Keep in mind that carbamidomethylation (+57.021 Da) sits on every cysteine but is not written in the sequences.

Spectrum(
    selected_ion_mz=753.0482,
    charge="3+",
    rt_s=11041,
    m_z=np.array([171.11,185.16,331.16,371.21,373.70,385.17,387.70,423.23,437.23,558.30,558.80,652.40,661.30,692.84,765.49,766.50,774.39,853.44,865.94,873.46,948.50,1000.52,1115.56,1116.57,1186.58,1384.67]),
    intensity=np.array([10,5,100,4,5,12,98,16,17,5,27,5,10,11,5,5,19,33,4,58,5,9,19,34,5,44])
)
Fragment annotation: 853.44: y7, 1000.52: y8 +F, 1186.58: y10 +AD, 1384.67: y12 +PT, 692.84: y12^2+, 661.30: b6, 331.16: b6^2+, 774.39: b7 +L, 387.70: b7^2+, 873.46: b8 +V, 437.23: b8^2+, 171.11: int. GL, 385.17: int. PTAD
Top hit: HGLSHELVPTADFPALYFDK
Conf.: fairly high, 90%
Modifications: none | Chemical formula: C106H153N25O30 | Calculated monoisotopic mass: 2256.1215 Da | Mass error: +0.6 ppm | Intensity explained: 75% | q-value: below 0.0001 | Organism: Pseudomonas putida

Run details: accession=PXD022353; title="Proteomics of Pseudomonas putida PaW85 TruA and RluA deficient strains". The sample under study is from Pseudomonas putida KT2440. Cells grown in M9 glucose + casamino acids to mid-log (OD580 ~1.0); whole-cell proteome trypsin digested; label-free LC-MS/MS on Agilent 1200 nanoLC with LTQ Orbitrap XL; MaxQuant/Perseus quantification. The proteins had been digested by trypsin. Instrument = LTQ Orbitrap XL.